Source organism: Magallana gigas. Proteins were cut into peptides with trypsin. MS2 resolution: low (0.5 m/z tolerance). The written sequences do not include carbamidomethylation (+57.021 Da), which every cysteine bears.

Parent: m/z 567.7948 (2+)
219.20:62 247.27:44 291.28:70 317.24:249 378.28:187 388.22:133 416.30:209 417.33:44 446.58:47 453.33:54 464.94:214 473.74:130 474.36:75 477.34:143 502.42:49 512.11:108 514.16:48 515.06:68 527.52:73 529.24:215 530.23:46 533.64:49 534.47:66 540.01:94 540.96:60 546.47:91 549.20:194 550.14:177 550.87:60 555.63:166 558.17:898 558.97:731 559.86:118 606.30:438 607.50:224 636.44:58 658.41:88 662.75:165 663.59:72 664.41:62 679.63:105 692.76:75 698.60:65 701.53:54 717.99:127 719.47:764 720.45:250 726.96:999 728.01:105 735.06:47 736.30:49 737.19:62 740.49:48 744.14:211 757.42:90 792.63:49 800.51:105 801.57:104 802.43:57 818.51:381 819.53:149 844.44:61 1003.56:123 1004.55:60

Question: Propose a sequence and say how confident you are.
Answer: MGQVLEVSGSK, confident

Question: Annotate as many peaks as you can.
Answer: {"719.47": "y7", "606.30": "y6", "818.51": "y8", "720.45": "y7 isotope", "317.24": "b3", "607.50": "y6 isotope", "529.24": "b5", "464.94": "y9-H2O++", "416.30": "b4", "378.28": "y4", "819.53": "y8 isotope", "477.34": "y5", "388.22": "a4", "473.74": "y9++", "1003.56": "y10", "800.51": "y8-H2O", "757.42": "b7", "658.41": "b6", "291.28": "y3", "844.44": "b8", "1004.55": "y10 isotope", "701.53": "y7-H2O", "502.42": "y10++", "740.49": "b7-NH3", "530.23": "b5 isotope", "417.33": "b4 isotope"}

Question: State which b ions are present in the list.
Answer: b3, b4, b5, b6, b7 and b8.